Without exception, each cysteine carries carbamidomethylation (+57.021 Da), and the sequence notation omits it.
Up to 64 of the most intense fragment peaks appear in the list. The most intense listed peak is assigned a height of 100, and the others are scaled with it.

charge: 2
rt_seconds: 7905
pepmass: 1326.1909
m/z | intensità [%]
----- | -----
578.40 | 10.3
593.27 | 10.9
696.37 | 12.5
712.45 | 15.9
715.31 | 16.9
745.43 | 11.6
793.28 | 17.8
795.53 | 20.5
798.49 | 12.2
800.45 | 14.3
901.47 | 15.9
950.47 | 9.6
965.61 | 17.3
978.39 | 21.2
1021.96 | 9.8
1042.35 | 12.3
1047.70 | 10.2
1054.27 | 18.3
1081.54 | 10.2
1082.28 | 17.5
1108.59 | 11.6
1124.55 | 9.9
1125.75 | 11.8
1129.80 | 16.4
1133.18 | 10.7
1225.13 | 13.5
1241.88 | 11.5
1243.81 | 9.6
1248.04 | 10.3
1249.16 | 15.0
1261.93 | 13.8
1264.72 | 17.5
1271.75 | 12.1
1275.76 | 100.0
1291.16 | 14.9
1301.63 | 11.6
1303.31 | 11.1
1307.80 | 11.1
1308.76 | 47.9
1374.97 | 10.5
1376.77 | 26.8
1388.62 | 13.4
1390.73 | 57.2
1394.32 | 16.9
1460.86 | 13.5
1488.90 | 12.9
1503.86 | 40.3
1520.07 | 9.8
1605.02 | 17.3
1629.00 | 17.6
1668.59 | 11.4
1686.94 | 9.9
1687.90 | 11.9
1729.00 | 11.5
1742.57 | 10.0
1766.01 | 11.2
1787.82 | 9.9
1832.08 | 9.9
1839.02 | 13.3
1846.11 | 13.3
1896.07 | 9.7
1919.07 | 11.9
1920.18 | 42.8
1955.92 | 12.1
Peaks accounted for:
  696.37 y_6
  795.53 y_7
  965.61 y_9
  1042.35 y_19++
  1047.70 b_11
  1243.81 b_13-H2O
  1275.76 y_12
  1376.77 b_14
  1390.73 y_13
  1503.86 y_14
  1605.02 y_15
  1686.94 b_17
  1687.90 b_17 isotope
  1839.02 b_19-H2O
  1920.18 y_18
Matches:
#1 AGALAANYPFATIDPNVGIVEVPDAR(+10.01) (prob. 0.90)
Chemical formula: C113[13C]6H185N27[15N]4O37; Monoisotopic mass: 2650.3630 Da; Matched intensity: 38%; Cleavages seen: 9 of 25; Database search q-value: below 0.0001; Protein match: Ribosome-binding ATPase YchF (ychF, A0A0H3K6X1); Organism: Staphylococcus aureus; Observed mass: 2650.367 Da; Order not fixed by the main ion series: A1-N7, P9-A11, P15-V17, G18-I19, E21-R26

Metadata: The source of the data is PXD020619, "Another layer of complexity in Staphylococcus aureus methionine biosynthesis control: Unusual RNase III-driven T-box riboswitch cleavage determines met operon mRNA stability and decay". Taxon: Staphylococcus aureus subsp. aureus str. Newman. The protease here was trypsin. Note that fragmentation was by CID. Fragments were measured at unit resolution, so match them within 0.5 m/z.